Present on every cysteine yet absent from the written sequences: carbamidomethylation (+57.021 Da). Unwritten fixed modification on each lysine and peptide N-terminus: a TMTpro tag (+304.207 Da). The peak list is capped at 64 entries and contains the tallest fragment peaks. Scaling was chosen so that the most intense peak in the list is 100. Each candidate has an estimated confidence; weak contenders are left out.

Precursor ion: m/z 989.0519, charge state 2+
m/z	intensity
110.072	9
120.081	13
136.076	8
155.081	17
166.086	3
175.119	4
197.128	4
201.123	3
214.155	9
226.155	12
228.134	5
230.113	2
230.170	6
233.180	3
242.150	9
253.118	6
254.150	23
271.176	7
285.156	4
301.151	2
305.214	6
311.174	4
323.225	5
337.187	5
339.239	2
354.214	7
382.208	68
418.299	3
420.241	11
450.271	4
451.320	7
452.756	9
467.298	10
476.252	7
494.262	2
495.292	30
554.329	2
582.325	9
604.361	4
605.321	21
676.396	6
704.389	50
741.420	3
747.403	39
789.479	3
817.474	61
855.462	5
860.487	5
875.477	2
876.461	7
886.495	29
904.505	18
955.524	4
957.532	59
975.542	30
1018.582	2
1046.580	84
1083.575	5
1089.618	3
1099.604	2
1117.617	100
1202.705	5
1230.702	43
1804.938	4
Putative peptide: DGQVISAAALPGVQISF 0.99
PTMs: only the fixed ones
Molecular formula: C83[13C]7H146N20[15N]2O27
Theoretical neutral mass: 1976.0903 Da
Mass error: -0.5 ppm
Share of listed intensity explained: 84%
Bond coverage: 12 of 16
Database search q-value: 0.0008
Protein match: Titin (TTN, A0A9F5I8Y1)
Neutral mass: 1976.089 Da
Termini: one end was not made by the enzyme
Residues whose order the peaks leave open: G2-Q3, P11-V13, Q14-I15
Peak assignments:
* 120.081 = imm F
* 155.081 = int(PG)
* 166.086 = y1
* 201.123 = int(IS)
* 214.155 = int(QI-28)
* 228.134 = int(QV)
* 230.113 = int(SAA)
* 242.150 = int(QI)
* 253.118 = y2
* 254.150 = int(PGV)
* 285.156 = int(GQV)
* 301.151 = int(SAAA)
* 305.214 = tag ion
* 382.208 = int(PGVQ)
* 420.241 = b1
* 476.252 = y4-18
* 494.262 = y4
* 495.292 = int(PGVQI)
* 582.325 = int(PGVQIS)
* 605.321 = b3
* 676.396 = a4
* 704.389 = b4
* 747.403 = y7
* 789.479 = a5
* 817.474 = b5
* 860.487 = y8
* 886.495 = b6-18
* 904.505 = b6
* 957.532 = b7-18
* 975.542 = b7
* 1018.582 = a8
* 1046.580 = b8
* 1089.618 = a9
* 1099.604 = b9-18
* 1117.617 = b9
* 1202.705 = a10
* 1230.702 = b10

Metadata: organism=Python bivittatus. Sample conditions: material: heart ventricle tissue; mixed: pooled feeding timepoints (TMT multiplex). The protease used was trypsin. The instrument in this experiment was Q Exactive HF-X. Note that fragments of known charge are reported as if singly charged.